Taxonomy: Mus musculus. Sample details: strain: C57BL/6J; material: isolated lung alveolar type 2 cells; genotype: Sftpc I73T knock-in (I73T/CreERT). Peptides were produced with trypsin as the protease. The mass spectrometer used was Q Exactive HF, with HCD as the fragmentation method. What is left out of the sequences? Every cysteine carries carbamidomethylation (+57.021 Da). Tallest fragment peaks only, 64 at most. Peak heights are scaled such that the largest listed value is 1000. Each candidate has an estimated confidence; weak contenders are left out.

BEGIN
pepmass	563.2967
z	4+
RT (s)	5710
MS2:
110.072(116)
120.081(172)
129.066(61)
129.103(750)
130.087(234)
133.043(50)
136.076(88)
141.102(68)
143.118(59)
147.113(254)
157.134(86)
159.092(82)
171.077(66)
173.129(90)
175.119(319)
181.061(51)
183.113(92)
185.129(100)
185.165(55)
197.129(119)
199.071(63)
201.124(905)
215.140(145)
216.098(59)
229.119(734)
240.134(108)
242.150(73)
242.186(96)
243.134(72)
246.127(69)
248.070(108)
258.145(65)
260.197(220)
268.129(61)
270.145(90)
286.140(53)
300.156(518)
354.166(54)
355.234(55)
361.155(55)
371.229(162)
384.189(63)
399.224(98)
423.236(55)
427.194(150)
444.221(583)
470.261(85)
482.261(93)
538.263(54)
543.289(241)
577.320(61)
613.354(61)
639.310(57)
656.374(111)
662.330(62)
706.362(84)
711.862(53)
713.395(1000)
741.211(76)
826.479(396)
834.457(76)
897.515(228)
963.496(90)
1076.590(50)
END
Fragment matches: 129.103 y1-18, 147.113 y1, 130.087 y1-17, 260.197 y2, 371.229 b3, 242.186 b2, 963.496 y8, 706.362 y6, 834.457 y7, 662.330 y11(2+), 613.354 b5, 577.320 y5, 711.862 y12(2+), 133.043 C(cam) immonium, 1076.590 y9
Candidate: LKELESQVSCLEKETSELK
Probability correct: 0.99
Not ruled out: none close
Formula: C95H164N24O36S
Calculated mass: 2249.1461 Da
Precursor error: +5.2 ppm
Backbone bonds with an ion: 12 of 18
Protein: Ribosome-binding protein 1 (Rrbp1, Q99PL5)